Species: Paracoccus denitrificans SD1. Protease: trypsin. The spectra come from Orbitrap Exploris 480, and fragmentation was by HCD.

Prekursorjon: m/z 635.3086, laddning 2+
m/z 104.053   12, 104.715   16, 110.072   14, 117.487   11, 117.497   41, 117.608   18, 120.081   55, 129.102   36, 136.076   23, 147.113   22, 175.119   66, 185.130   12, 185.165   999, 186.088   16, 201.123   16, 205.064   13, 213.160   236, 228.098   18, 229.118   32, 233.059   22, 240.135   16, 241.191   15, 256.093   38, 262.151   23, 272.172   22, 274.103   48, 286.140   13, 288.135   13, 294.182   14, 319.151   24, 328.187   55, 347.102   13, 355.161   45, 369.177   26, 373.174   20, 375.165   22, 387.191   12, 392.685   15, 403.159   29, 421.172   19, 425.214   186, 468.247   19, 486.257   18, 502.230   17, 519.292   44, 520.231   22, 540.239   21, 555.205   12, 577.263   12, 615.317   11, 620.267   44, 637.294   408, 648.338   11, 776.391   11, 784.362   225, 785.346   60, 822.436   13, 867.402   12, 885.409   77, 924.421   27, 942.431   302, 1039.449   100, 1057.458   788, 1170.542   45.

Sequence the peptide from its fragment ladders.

In neutral form, the 2+ precursor at m/z 635.3086 has a mass of 1268.603 Da.

Beginning at water plus a proton (19.018), read the y ions from the C-terminus:
y1 175.119: +156.101 = R
y2 262.151: +87.032 = S
y3 425.214: +163.063 = Y
y4 540.239: +115.025 = D
y5 637.294: +97.055 = P
y6 784.362: +147.068 = F
y7 885.409: +101.047 = T
y8 942.431: +57.022 = G
y9 1057.458: +115.027 = D
y10 1170.542: +113.084 = L/I
MH+ exceeds the last y ion by 99.07, corresponding to V

Reading the b ions from the N-terminus, with a proton (1.007) as the start:
b2 213.160: +212.153 = a gap that fits L/I + V (order open)
b3 328.187: +115.027 = D
b5 486.257: +158.070 = a gap that fits A + S, or G + T (order open)

Matched to VIDGTFPDYSR, 1268.604 Da calc. The mass differences alone cannot distinguish L from I.

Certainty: 99%
Peak identities: 185.165 (a2), 1057.458 (y9), 637.294 (y5), 942.431 (y8), 213.160 (b2), 784.362 (y6), 425.214 (y3), 1039.449 (y9-H2O), 885.409 (y7), 175.119 (y1), 120.081 (immonium F), 328.187 (b3), 274.103 (internal-DGT), 1170.542 (y10), 620.267 (y5-NH3), 256.093 (internal-DGT-H2O), 229.118 (internal-ID), 924.421 (y8-H2O), 319.151 (y5++), 262.151 (y2), 136.076 (immonium Y), 520.231 (y9-H2O++), 540.239 (y4), 468.247 (b5-H2O), 421.172 (internal-DGTF), 486.257 (b5), 201.123 (internal-ID-CO), 392.685 (y6++), 286.140 (internal-IDG), 577.263 (y10-NH3++), 867.402 (y7-H2O), 615.317 (b6-H2O)